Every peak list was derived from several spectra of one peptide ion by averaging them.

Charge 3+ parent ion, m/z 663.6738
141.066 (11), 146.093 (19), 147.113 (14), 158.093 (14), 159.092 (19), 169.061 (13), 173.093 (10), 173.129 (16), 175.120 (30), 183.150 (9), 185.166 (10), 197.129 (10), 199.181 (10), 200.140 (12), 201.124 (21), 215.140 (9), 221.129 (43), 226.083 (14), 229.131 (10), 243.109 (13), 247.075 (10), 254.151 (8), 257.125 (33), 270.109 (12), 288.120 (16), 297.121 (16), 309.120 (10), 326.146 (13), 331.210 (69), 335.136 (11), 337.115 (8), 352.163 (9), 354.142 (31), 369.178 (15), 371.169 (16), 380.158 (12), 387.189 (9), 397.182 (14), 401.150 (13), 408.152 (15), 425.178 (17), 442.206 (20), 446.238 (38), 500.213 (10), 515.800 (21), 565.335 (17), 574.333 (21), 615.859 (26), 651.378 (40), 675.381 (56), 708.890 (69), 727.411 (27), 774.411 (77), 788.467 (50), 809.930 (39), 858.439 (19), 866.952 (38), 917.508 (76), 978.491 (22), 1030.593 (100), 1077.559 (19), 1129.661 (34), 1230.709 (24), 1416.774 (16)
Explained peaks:
| m/z | ion |
|---|---|
| 175.120 | y1 |
| 331.210 | y3 |
| 446.238 | y4 |
| 574.333 | y5 |
| 675.381 | y6 |
| 788.467 | y7 |
| 917.508 | y8 |
| 1030.593 | y9 |
| 515.800 | y9(2+) |
| 1129.661 | y10 |
| 565.335 | y10(2+) |
| 1230.709 | y11 |
| 615.859 | y11(2+) |
| 651.378 | y12(2+) |
| 1416.774 | y13 |
| 708.890 | y13(2+) |
| 774.411 | y14(2+) |
| 809.930 | y15(2+) |
| 866.952 | y16(2+) |
| 257.125 | b3 |
| 371.169 | b4 |
| 442.206 | b5 |
| 158.093 | y1-17 |
| 354.142 | b4-17 |
| 425.178 | b5-17 |
| 229.131 | a3 |
| 173.093 | internal AT |
| 173.129 | internal TV-28 |
| 197.129 | internal IT-18 |
| 201.124 | internal TV |
| 215.140 | internal IT |
| 243.109 | internal QN |
| 247.075 | internal MD |
| 270.109 | internal DAT-18 |
| 288.120 | internal DAT |
| 387.189 | internal DATV |
Peptide candidates:
#1 AGQNAMDATVLEITKDGVR (prob. 99%)
Molecular formula: C82H141N25O30S | Calculated monoisotopic mass: 1987.9997 Da | Matched intensity: 73% | From protein: RNA chaperone ProQ (proQ, P45577) | Location: 196-214 | Organism: Escherichia coli | Stretches of unproven order: A1-Q3, G17-V18

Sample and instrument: Sample source (organism): Escherichia coli. Fragmentation: HCD.